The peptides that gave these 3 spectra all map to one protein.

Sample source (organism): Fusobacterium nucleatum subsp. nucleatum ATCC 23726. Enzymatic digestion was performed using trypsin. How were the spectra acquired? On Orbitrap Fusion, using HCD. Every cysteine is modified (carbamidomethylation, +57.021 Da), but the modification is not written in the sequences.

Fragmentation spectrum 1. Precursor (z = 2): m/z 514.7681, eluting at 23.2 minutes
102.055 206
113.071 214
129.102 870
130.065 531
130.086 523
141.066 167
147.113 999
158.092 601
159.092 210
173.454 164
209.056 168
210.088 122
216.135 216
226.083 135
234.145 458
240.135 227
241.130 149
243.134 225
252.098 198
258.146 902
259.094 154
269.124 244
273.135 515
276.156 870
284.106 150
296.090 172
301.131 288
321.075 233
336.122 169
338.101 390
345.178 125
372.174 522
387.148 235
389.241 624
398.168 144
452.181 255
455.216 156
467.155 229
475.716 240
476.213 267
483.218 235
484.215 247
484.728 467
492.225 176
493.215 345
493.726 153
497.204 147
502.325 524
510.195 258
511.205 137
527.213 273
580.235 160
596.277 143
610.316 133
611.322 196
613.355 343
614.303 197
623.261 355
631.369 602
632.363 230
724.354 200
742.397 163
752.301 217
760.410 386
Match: [Delta:H(2)C(2)]-NQEELIEK - probable, 90%
Peak identities:
102.055 206 Imm-E
113.071 214 a1
129.102 870 y1-H2O
130.065 531 unassigned
130.086 523 y1-NH3
141.066 167 b1
147.113 999 y1
158.092 601 unassigned
159.092 210 unassigned
173.454 164 unassigned
209.056 168 unassigned
210.088 122 unassigned
216.135 216 unassigned
226.083 135 unassigned
234.145 458 unassigned
240.135 227 unassigned
241.130 149 a2
243.134 225 unassigned
252.098 198 b2-NH3
258.146 902 y2-H2O
259.094 154 unassigned
269.124 244 b2
273.135 515 unassigned
276.156 870 y2
284.106 150 unassigned
296.090 172 unassigned
301.131 288 unassigned
321.075 233 unassigned
336.122 169 unassigned
338.101 390 unassigned
345.178 125 unassigned
372.174 522 unassigned
387.148 235 unassigned
389.241 624 y3
398.168 144 b3
452.181 255 unassigned
455.216 156 unassigned
467.155 229 unassigned
475.716 240 unassigned
476.213 267 unassigned
483.218 235 unassigned
484.215 247 unassigned
484.728 467 unassigned
492.225 176 unassigned
493.215 345 unassigned
493.726 153 unassigned
497.204 147 unassigned
502.325 524 y4
510.195 258 unassigned
511.205 137 unassigned
527.213 273 b4
580.235 160 unassigned
596.277 143 unassigned
610.316 133 unassigned
611.322 196 unassigned
613.355 343 y5-H2O
614.303 197 unassigned
623.261 355 b5-NH3
631.369 602 y5
632.363 230 unassigned
724.354 200 unassigned
742.397 163 y6-H2O
752.301 217 unassigned
760.410 386 y6

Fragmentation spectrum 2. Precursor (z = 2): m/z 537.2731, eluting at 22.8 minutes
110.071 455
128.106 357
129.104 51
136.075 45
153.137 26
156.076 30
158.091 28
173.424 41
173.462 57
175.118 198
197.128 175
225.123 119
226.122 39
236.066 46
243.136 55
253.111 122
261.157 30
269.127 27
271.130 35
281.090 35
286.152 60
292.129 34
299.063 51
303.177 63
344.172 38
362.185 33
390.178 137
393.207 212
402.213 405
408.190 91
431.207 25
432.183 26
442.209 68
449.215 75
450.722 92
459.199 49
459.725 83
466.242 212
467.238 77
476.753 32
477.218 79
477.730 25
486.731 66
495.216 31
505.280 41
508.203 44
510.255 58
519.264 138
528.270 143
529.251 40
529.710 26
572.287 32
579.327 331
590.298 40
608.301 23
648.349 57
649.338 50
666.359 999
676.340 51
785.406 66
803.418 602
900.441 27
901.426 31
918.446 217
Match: [Acetyl]-LDHSLYQR - probable, 90%
Peak identities:
110.071 455 Imm-H
128.106 357 a1
129.104 51 unassigned
136.075 45 Imm-Y
153.137 26 unassigned
156.076 30 unassigned
158.091 28 y1-NH3
173.424 41 unassigned
173.462 57 unassigned
175.118 198 y1
197.128 175 unassigned
225.123 119 unassigned
226.122 39 unassigned
236.066 46 unassigned
243.136 55 a2
253.111 122 unassigned
261.157 30 unassigned
269.127 27 unassigned
271.130 35 b2
281.090 35 unassigned
286.152 60 y2-NH3
292.129 34 int(YQ)
299.063 51 unassigned
303.177 63 y2
344.172 38 unassigned
362.185 33 unassigned
390.178 137 b3-H2O
393.207 212 y6-H2O 2+
402.213 405 y6 2+
408.190 91 b3
431.207 25 unassigned
432.183 26 unassigned
442.209 68 unassigned
449.215 75 y3-NH3
450.722 92 y7-H2O 2+
459.199 49 unassigned
459.725 83 y7 2+
466.242 212 y3
467.238 77 unassigned
476.753 32 unassigned
477.218 79 unassigned
477.730 25 unassigned
486.731 66 unassigned
495.216 31 b4
505.280 41 unassigned
508.203 44 unassigned
510.255 58 unassigned
519.264 138 unassigned
528.270 143 precursor-H2O 2+
529.251 40 unassigned
529.710 26 unassigned
572.287 32 unassigned
579.327 331 y4
590.298 40 b5-H2O
608.301 23 b5
648.349 57 y5-H2O
649.338 50 y5-NH3
666.359 999 y5
676.340 51 unassigned
785.406 66 y6-H2O
803.418 602 y6
900.441 27 y7-H2O
901.426 31 y7-NH3
918.446 217 y7

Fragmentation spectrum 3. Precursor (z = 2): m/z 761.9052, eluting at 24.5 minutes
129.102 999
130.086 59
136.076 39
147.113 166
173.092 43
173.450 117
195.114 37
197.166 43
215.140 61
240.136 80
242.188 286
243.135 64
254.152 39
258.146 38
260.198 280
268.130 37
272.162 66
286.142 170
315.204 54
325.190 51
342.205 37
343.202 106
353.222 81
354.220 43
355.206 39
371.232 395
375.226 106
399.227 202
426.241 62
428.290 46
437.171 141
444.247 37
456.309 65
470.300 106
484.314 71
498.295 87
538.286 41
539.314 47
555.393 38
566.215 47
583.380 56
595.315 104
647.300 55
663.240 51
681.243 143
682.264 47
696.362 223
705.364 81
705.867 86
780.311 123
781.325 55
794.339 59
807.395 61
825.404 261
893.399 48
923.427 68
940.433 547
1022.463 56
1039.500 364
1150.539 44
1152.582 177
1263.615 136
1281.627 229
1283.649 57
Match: IKEIVN[Deamidated]ETGYDIK - confident, 99%
Peak identities:
129.102 999 y1-H2O
130.086 59 y1-NH3
136.076 39 Imm-Y
147.113 166 y1
173.092 43 unassigned
173.450 117 unassigned
195.114 37 unassigned
197.166 43 unassigned
215.140 61 int(EI-CO)
240.136 80 int(KE-H2O)
242.188 286 b2
243.135 64 int(EI)
254.152 39 unassigned
258.146 38 int(KE)
260.198 280 y2
268.130 37 unassigned
272.162 66 unassigned
286.142 170 unassigned
315.204 54 unassigned
325.190 51 unassigned
342.205 37 int(EIV)
343.202 106 unassigned
353.222 81 b3-H2O
354.220 43 unassigned
355.206 39 unassigned
371.232 395 b3
375.226 106 y3
399.227 202 unassigned
426.241 62 unassigned
428.290 46 unassigned
437.171 141 int(TGYD)
444.247 37 unassigned
456.309 65 unassigned
470.300 106 int(KEIV)
484.314 71 b4
498.295 87 unassigned
538.286 41 y4
539.314 47 unassigned
555.393 38 a5
566.215 47 unassigned
583.380 56 b5
595.315 104 y5
647.300 55 unassigned
663.240 51 unassigned
681.243 143 unassigned
682.264 47 unassigned
696.362 223 y6
705.364 81 y12 2+
705.867 86 y12 2+ isotope
780.311 123 unassigned
781.325 55 unassigned
794.339 59 unassigned
807.395 61 y7-H2O
825.404 261 y7
893.399 48 unassigned
923.427 68 unassigned
940.433 547 y8
1022.463 56 y9-NH3
1039.500 364 y9
1150.539 44 unassigned
1152.582 177 y10
1263.615 136 b11
1281.627 229 y11
1283.649 57 unassigned

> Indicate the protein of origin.
UDP-4-keto-6-deoxy-N-acetylglucosamine 4-aminotransferase (pseC, D5RFF7).

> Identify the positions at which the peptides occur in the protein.
IKEIVNETGYDIK (139-151), NQEELIEK (216-223), LDHSLYQR (255-262).

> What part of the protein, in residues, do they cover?
Together they cover 29 out of 400 residues (7%).